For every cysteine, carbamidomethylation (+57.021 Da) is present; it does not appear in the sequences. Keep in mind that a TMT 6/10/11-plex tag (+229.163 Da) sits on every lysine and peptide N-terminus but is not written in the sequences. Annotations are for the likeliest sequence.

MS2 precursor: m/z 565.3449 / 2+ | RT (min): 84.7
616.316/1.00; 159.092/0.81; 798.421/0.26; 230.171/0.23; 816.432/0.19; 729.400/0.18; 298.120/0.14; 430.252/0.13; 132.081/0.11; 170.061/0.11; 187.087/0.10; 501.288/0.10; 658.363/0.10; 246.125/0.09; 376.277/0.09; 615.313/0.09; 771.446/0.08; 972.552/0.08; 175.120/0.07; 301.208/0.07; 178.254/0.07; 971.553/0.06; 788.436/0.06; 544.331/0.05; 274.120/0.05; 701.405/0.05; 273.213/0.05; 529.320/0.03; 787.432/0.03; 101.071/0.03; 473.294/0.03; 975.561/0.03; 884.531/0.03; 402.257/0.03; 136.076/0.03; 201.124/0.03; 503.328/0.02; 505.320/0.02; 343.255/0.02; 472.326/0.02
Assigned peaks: 175.120 [y1]; 230.171 [cleaved tag]; 343.255 [b1]; 472.326 [y4]; 529.320 [b3]; 658.363 [b4]; 771.446 [b5]; 787.432 [y7]; 884.531 [b6]
Peptide candidates:
* LGEELLAR (strong)
Modified residues: only the fixed ones | Chemical formula: C47[13C]4H89N12[15N]O15 | Theoretical neutral mass: 1128.6706 Da | Explained intensity: 13% | Backbone bonds with an ion: 6 of 7 | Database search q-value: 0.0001 | From protein: Radical SAM domain protein (Dhaf_4919, B8G0H7) | Residues: 332-339 | Measured neutral mass: 1128.675 Da

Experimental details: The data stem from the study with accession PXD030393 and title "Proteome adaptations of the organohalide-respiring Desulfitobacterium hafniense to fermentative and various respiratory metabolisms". The sample was obtained from Desulfitobacterium hafniense DCB-2. Recorded for this sample: strain: DCB-2; material: cells; extract: OFF-Gel peptide fraction; fraction: 01. Digestion protease: trypsin. Peptides were fragmented with HCD and the spectra were recorded on Orbitrap Fusion Lumos.